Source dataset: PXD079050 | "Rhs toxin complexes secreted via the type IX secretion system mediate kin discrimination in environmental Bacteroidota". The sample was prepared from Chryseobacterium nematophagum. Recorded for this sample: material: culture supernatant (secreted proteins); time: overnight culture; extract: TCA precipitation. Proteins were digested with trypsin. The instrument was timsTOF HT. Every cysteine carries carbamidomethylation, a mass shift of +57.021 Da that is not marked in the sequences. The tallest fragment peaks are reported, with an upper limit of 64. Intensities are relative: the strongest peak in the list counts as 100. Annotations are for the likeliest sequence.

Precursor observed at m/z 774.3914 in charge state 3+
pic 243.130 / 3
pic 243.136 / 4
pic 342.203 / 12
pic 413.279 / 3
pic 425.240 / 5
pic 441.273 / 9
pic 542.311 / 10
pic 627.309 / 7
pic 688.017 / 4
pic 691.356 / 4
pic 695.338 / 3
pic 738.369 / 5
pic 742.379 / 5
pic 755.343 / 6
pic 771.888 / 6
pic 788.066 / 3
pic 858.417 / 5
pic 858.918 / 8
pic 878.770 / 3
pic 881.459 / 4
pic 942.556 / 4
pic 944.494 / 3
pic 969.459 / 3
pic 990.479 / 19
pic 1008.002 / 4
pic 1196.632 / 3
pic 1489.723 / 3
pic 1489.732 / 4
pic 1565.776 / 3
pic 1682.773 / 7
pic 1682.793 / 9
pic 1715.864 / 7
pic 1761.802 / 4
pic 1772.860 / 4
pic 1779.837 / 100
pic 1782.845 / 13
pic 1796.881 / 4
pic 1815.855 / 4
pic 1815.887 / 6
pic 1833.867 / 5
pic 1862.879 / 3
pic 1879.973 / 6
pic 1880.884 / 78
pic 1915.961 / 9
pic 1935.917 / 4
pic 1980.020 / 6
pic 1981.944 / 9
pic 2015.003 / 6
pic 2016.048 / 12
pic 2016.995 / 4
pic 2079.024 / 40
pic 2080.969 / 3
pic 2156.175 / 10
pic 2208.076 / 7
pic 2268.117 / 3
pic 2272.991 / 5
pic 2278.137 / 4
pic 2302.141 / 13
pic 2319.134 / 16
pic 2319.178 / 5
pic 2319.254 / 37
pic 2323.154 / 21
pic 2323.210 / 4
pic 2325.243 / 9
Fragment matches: 243.136 (b2) | 342.203 (b3) | 413.279 (a4) | 441.273 (b4) | 942.556 (y8) | 990.479 (y17++) | 1682.773 (y14) | 1779.837 (y15) | 1862.879 (y16-H2O) | 1880.884 (y16) | 1915.961 (y17-CH4SO) | 2079.024 (y18) | 2208.076 (y19)
Putative peptide: LEVVTPEEYM(ox)GDIVGDLNRR (prob. 90%)
Theoretical neutral mass: 2320.1369 Da; Precursor error: +6.7 ppm; Bond coverage: 7 of 19; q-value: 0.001; Protein match: Elongation factor G (fusA, A0A3M7LG00); Species: Chryseobacterium nematophagum; Order not shown by the fragments: E7-D12, I13-R20